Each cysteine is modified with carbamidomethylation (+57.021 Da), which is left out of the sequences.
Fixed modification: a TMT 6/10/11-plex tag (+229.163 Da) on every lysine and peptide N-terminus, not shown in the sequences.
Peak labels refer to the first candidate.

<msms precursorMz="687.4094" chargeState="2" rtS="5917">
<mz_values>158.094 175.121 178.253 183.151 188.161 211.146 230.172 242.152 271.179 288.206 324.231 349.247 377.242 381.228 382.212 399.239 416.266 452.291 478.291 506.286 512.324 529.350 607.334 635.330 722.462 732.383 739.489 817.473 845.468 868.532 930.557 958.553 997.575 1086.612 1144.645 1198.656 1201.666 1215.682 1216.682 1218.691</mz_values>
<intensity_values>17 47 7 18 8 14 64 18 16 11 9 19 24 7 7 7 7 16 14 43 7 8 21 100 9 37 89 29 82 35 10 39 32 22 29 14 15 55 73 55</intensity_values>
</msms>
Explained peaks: 158.094 [y1-NH3]; 175.121 [y1]; 183.151 [internal PI-CO]; 211.146 [internal PI]; 230.172 [intact tag]; 242.152 [internal LQ]; 271.179 [y2-NH3]; 288.206 [y2]; 324.231 [internal PIL]; 349.247 [a1]; 377.242 [b1]; 399.239 [y3-NH3]; 416.266 [y3]; 452.291 [internal PILQ]; 478.291 [a2]; 506.286 [b2]; 512.324 [y4-NH3]; 529.350 [y4]; 607.334 [a3]; 635.330 [b3]; 722.462 [y6-NH3]; 732.383 [b4]; 739.489 [y6]; 817.473 [a5]; 845.468 [b5]; 868.532 [y7]; 930.557 [a6]; 958.553 [b6]; 997.575 [y8]; 1086.612 [b7]
Proposed sequence: FEEPILQIR [0.99]
PTMs: only the fixed ones
Chemical formula: C61[13C]4H105N14[15N]O17
Calculated monoisotopic mass: 1372.7917 Da
Precursor mass error: +9.1 ppm
Intensity explained: 76%
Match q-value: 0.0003
Protein match: Molybdopterin molybdenumtransferase (Dhaf_2761, B8FWH4)
Location: 159-167
Order not shown by the fragments: none

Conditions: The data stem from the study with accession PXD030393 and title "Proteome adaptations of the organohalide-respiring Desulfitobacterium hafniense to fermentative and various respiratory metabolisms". In terms of species, the sample is from Desulfitobacterium hafniense DCB-2. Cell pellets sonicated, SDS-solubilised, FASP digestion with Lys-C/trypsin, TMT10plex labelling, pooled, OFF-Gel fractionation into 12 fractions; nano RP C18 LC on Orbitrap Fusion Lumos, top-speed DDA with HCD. Sample conditions: strain: DCB-2; material: cells; extract: OFF-Gel peptide fraction; fraction: 02. Protease: trypsin. Peptides were fragmented with HCD and the spectra were recorded on Orbitrap Fusion Lumos.